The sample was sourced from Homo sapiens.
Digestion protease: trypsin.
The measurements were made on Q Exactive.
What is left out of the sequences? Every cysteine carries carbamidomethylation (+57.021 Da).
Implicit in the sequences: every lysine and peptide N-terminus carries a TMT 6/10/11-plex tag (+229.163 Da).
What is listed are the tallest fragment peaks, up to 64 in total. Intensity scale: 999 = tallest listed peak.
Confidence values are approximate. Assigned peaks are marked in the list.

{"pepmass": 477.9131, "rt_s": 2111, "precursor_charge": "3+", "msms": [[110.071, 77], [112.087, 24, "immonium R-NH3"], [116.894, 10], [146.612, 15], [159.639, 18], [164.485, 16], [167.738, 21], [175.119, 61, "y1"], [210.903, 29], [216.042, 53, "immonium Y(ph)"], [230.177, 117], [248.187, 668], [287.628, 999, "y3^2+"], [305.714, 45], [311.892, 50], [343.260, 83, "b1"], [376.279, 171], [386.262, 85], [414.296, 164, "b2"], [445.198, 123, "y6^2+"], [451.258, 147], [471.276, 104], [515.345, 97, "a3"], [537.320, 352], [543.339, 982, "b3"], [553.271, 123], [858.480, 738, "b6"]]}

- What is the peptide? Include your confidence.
  LAELSDY[Phospho]RR
Confidence in the match: probable

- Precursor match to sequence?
  The calculated m/z comes out at 477.9113, for an error of +3.7 ppm.